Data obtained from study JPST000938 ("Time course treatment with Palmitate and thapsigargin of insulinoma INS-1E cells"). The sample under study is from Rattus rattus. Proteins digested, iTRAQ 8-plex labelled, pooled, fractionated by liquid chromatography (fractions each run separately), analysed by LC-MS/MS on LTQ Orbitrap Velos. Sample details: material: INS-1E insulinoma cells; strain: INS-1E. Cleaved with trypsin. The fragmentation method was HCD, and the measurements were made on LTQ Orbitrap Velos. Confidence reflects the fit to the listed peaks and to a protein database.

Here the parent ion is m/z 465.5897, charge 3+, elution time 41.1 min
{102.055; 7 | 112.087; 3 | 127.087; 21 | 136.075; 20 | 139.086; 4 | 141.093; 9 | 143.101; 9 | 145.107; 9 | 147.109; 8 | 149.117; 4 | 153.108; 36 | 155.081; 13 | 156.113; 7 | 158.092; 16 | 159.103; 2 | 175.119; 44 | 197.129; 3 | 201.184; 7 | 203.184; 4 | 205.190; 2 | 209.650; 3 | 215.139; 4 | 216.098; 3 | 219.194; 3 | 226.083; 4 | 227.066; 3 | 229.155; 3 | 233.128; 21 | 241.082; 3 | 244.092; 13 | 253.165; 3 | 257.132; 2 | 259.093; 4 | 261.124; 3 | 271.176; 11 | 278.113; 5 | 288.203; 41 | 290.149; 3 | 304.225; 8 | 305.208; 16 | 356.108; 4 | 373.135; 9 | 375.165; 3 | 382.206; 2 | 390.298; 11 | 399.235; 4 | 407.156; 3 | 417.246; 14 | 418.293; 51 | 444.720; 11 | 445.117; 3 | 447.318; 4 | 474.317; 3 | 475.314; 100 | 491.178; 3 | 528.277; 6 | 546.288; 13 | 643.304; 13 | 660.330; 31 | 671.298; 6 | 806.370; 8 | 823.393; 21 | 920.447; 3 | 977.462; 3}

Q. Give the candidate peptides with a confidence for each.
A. [iTRAQ8plex]-LGPYNEELR (near certain)

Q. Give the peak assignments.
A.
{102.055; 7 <imm. E> | 112.087; 3 <imm. R-NH3> | 127.087; 21 <internal GP-CO> | 136.075; 20 <imm. Y> | 139.086; 4 <?> | 141.093; 9 <?> | 143.101; 9 <?> | 145.107; 9 <?> | 147.109; 8 <?> | 149.117; 4 <?> | 153.108; 36 <?> | 155.081; 13 <internal GP> | 156.113; 7 <?> | 158.092; 16 <y1-NH3> | 159.103; 2 <?> | 175.119; 44 <y1> | 197.129; 3 <?> | 201.184; 7 <?> | 203.184; 4 <?> | 205.190; 2 <?> | 209.650; 3 <?> | 215.139; 4 <?> | 216.098; 3 <internal NE-CO> | 219.194; 3 <?> | 226.083; 4 <internal NE-H2O> | 227.066; 3 <?> | 229.155; 3 <?> | 233.128; 21 <internal PY-CO> | 241.082; 3 <internal EE-H2O> | 244.092; 13 <internal NE> | 253.165; 3 <?> | 257.132; 2 <?> | 259.093; 4 <internal EE> | 261.124; 3 <internal PY> | 271.176; 11 <y2-NH3> | 278.113; 5 <internal YN> | 288.203; 41 <y2> | 290.149; 3 <?> | 304.225; 8 <?> | 305.208; 16 <tag ion> | 356.108; 4 <?> | 373.135; 9 <internal NEE> | 375.165; 3 <internal PYN> | 382.206; 2 <?> | 390.298; 11 <a1> | 399.235; 4 <y3-H2O> | 407.156; 3 <internal YNE> | 417.246; 14 <y3> | 418.293; 51 <b1> | 444.720; 11 <?> | 445.117; 3 <?> | 447.318; 4 <a2> | 474.317; 3 <?> | 475.314; 100 <b2> | 491.178; 3 <?> | 528.277; 6 <y4-H2O> | 546.288; 13 <y4> | 643.304; 13 <y5-NH3> | 660.330; 31 <y5> | 671.298; 6 <?> | 806.370; 8 <y6-NH3> | 823.393; 21 <y6> | 920.447; 3 <y7> | 977.462; 3 <y8>}

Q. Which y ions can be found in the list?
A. y1, y2, y3, y4, y5, y6, y7 and y8.

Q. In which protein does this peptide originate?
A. Tubulin-folding cofactor B (Tbcb, Q1RP74, Rattus norvegicus), residues 130 to 138; it is shared, with other genes numbering 1.

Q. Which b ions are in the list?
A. b1 and b2.

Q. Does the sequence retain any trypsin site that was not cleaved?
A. None were missed.